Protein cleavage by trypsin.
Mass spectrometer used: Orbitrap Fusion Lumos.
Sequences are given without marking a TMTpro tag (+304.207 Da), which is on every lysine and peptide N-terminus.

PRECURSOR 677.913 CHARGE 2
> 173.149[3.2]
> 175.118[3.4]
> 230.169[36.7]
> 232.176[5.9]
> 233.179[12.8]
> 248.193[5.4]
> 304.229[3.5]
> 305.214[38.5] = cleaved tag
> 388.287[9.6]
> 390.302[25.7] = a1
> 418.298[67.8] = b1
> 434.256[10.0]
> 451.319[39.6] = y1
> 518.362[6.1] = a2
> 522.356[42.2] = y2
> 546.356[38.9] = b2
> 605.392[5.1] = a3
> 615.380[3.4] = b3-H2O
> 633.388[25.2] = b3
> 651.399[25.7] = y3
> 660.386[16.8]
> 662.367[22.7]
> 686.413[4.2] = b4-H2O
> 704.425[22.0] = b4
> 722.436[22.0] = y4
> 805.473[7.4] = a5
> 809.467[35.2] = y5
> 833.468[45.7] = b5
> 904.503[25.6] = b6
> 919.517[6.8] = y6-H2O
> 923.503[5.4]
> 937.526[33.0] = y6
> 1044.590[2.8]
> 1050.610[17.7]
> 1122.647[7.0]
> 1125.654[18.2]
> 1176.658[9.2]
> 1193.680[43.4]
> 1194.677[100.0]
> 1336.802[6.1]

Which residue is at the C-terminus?
Lysine, symbol K.

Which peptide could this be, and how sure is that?
1. LQSAEAK (secure)

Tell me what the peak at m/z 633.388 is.
m/z 633.388 is b3: the first 3 residues (LQS), charge 1+.

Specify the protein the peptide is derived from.
Mitogen-activated protein kinase 12 (Mapk12, O08911), residues 253 to 259.

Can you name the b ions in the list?
b1, b2, b3, b4, b5 and b6.